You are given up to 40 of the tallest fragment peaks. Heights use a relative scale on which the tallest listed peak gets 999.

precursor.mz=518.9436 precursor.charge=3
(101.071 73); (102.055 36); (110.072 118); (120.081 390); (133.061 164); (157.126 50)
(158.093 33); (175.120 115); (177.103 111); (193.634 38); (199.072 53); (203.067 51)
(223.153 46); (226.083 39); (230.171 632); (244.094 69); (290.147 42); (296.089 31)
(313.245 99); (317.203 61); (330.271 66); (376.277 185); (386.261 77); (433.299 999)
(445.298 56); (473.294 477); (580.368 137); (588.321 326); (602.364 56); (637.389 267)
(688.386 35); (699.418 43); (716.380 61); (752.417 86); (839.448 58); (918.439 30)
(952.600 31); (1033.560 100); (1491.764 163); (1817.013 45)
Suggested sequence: DK(tmt)DQSDGFGK(tmt)
Confidence in the match: very strong, 99%
Chemical formula: C61[13C]8H109N15[15N]2O23
Error: -0.1 ppm
Matched intensity: 71%
Cleavages seen: 8 of 9
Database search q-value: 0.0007
Taxon: Homo sapiens
Neutral mass: 1553.809 Da
Residues whose order the peaks leave open: D1-K2
Peak identities:
- y1, 376.277
- y2, 433.299
- y3, 580.368
- y4, 637.389
- y5, 752.417
- y6, 839.448
- b2, 473.294
- b3, 588.321
- b4, 716.380
- b6, 918.439
- a2, 445.298
- a4, 688.386
- internal SD, 203.067
- internal DQ, 244.094
- immonium Q, 101.071
- immonium F, 120.081
- cleaved tag, 230.171

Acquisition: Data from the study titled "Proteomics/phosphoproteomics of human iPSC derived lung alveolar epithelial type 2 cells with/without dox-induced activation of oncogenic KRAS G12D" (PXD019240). The sample was taken from Homo sapiens. The sample: strain: iPSC line with NKX2-1 GFP and SFTPC tdTomato reporters; material: iPSC-derived alveolar epithelial type 2 cells; genotype: doxycycline-inducible KRAS G12D in AAVS1; extract: whole proteome; tmt mix: doxycycline vs vehicle. Enzyme used for proteolysis: trypsin. Spectra from Q Exactive HF-X. Fragments with a clear isotope pattern were recalculated as singly charged ions.